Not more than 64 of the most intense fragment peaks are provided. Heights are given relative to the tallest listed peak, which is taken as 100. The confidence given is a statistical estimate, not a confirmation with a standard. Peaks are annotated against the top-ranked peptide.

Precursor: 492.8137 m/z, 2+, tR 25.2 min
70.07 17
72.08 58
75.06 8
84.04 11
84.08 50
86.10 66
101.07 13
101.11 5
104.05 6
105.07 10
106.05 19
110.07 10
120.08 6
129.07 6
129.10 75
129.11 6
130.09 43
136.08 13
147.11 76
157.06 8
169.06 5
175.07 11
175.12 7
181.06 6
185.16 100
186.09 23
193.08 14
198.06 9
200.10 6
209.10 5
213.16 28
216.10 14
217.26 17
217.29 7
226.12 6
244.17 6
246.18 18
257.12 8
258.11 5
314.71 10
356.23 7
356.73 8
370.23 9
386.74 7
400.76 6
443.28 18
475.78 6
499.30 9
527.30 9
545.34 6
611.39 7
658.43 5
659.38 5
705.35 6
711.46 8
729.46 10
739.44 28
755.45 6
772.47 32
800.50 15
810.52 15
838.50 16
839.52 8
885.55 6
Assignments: 147.11 is y1 +K, 246.18 is y2 +V, 659.38 is y5 +REQ, 772.47 is y6 +L, 386.74 is y6^2, 885.55 is y7 +I, 443.28 is y7^2, 213.16 is b2 +VI, 611.39 is b5 +LRE, 739.44 is b6 +Q, 370.23 is b6^2, 129.10 is y1-H2O, 130.09 is y1-NH3, 356.23 is y3-H2O, 185.16 is a2, 711.46 is a6, 258.11 is internal-EQ, 527.30 is internal-LREQ, 72.08 is immonium V, 84.04 is immonium E-H2O, 84.08 is immonium K-NH3, 86.10 is immonium L/I, 101.07 is immonium Q, 101.11 is immonium K, 129.11 is immonium R
Call: VILREQVK
Estimated confidence: 99%
Molecular formula: C44H81N13O12; Calculated monoisotopic mass: 983.6128 Da; Precursor error: +0.1 ppm; Backbone bonds with an ion: 6 of 7; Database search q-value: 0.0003; Precursor neutral mass: 983.613 Da; Order not fixed by the main ion series: R4-E5

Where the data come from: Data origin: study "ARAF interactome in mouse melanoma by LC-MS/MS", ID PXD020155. Organism of origin: Mus musculus. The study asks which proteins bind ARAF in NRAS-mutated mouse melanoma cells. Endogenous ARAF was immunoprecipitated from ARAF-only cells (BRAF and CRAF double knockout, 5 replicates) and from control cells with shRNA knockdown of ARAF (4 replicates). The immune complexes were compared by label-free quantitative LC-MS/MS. Experimental condition: strain: NRAS-mutated mouse melanoma cells; material: cultured melanoma cells; medium: HAM F-12 with 10% fetal bovine serum; extract: anti-ARAF immunoprecipitation, on-bead tryptic digest. Proteins were subjected to digestion with trypsin. Acquisition: HCD on Q Exactive HF-X.